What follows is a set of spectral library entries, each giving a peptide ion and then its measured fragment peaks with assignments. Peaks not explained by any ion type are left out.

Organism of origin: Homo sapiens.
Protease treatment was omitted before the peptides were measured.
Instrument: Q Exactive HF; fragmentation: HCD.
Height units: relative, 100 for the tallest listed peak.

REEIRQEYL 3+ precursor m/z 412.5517
86.097 : 39 "L/I immonium"
101.071 : 2 "Q immonium"
102.055 : 3 "E immonium"
132.102 : 23 "y1"
136.076 : 46 "Y immonium"
286.151 : 2 "b2"
295.165 : 2 "y2"
342.693 : 11 "b5++"
398.209 : 2 "b6-NH3++"
406.722 : 16 "b6++"
415.194 : 7 "b3"
462.239 : 1 "b7-H2O++"
462.731 : 7 "b7-NH3++"
471.244 : 100 "b7++"
527.294 : 2 "int EIRQ"
528.281 : 2 "b4"
544.263 : 1 "b8-NH3++"
552.776 : 16 "b8++"
667.353 : 2 "b5-NH3"
Conf.: near certain

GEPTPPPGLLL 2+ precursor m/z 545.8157
84.046 : 3 "E-H2O immonium"
86.098 : 100 "L/I immonium"
132.103 : 12 "y1"
159.077 : 9 "a2"
171.114 : 4 "int GL"
187.073 : 7 "b2"
199.109 : 11 "int PT"
245.188 : 16 "y2"
268.167 : 4 "int PGL"
284.125 : 7 "b3"
462.274 : 5 "int PPPGL"
609.399 : 9 "y6"
706.456 : 8 "y7"
733.355 : 4 "b8"
Conf.: near certain

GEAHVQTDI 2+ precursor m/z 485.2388
72.082 : 17 "V immonium"
74.061 : 11 "T immonium"
84.046 : 6 "E-H2O immonium"
86.098 : 100 "L/I immonium"
110.072 : 24 "H immonium"
132.103 : 48 "y1"
159.078 : 17 "a2"
187.073 : 16 "b2"
217.083 : 16 "int TD"
247.131 : 18 "y2"
308.174 : 8 "int AHV"
395.170 : 16 "b4"
466.247 : 11 "a5"
494.240 : 21 "b5"
622.300 : 16 "b6"
838.381 : 8 "b8"
Conf.: near certain

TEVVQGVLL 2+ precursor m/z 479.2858
72.081 : 30 "V immonium"
84.045 : 2 "E-H2O immonium"
86.097 : 100 "L/I immonium"
101.072 : 2 "Q immonium"
102.056 : 2 "E immonium"
132.102 : 35 "y1"
186.088 : 5 "int QG"
201.123 : 3 "int EV-CO"
203.103 : 5 "a2"
228.134 : 4 "int VQ"
229.119 : 3 "int EV"
231.098 : 19 "b2"
245.186 : 29 "y2"
285.156 : 9 "int VQG"
312.156 : 3 "b3-H2O"
330.166 : 14 "b3"
384.223 : 3 "int VVQG"
429.236 : 5 "b4"
586.323 : 3 "a6"
596.305 : 7 "b6-H2O"
597.288 : 3 "b6-NH3"
614.316 : 15 "b6"
Conf.: very likely
Runners-up: IDISGQVIL (long shot)

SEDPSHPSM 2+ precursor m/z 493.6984
70.066 : 13 "P immonium"
84.045 : 4 "E-H2O immonium"
102.055 : 7 "E immonium"
110.072 : 37 "H immonium"
150.059 : 4 "y1"
185.092 : 10 "int PS"
189.087 : 100 "a2"
199.072 : 5 "b2-H2O"
213.087 : 3 "int DP"
217.082 : 69 "b2"
225.099 : 4 "int SH"
227.066 : 5 "int ED-H2O"
235.119 : 6 "int HP"
237.091 : 5 "y2"
245.077 : 6 "int ED"
304.141 : 14 "int PSH-H2O"
314.098 : 5 "b3-H2O"
322.151 : 20 "int PSH"
328.147 : 10 "y6++"
332.109 : 16 "b3"
334.143 : 24 "y3"
409.183 : 11 "int SHPS"
437.178 : 24 "int DPSH"
453.190 : 7 "y4-H2O"
471.202 : 7 "y4"
506.237 : 3 "int PSHPS"
558.234 : 5 "y5"
637.276 : 4 "y6-H2O"
655.287 : 45 "y6"
770.313 : 19 "y7"
Conf.: near certain